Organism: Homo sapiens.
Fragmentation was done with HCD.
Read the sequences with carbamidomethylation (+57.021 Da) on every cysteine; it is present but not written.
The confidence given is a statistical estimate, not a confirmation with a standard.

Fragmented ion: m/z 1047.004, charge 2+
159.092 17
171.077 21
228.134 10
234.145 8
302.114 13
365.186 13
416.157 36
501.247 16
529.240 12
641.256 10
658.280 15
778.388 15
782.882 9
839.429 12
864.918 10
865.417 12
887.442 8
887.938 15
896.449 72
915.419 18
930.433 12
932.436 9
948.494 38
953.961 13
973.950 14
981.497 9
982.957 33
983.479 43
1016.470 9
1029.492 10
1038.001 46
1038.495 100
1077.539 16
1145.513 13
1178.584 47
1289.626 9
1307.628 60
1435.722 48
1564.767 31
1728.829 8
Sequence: WDNLEKETEGLRQEMSK [near certain, 99%]
Modified residues: none; Formula: C88H141N25O32S; Calculated mass: 2091.9895 Da; Protein match: Apolipoprotein A-I (APOA1, P02647); Protein positions: 96-112
Peak assignments: Imm-W 159.092, internal NL 228.134, y2 234.145, b2 302.114, y3 365.186, b3 416.157, a4 501.247, b4 529.240, b5-NH3 641.256, b5 658.280, y6 778.388, y13 2+ 782.882, y14 2+ 839.429, b14 2+ 864.918, b14 2+ M+1 865.417, y15-H2O 2+ 887.442, y15-NH3 2+ 887.938, y15 2+ 896.449, b7 915.419, b15 2+ 930.433, y8 948.494, y16 2+ 953.961, b16 2+ 973.950, b8 1016.470, parent-H2O 2+ 1038.001, parent-NH3 2+ 1038.495, y9 1077.539, b9 1145.513, y10 1178.584, y11-H2O 1289.626, y11 1307.628, y12 1435.722, y13 1564.767, b14 1728.829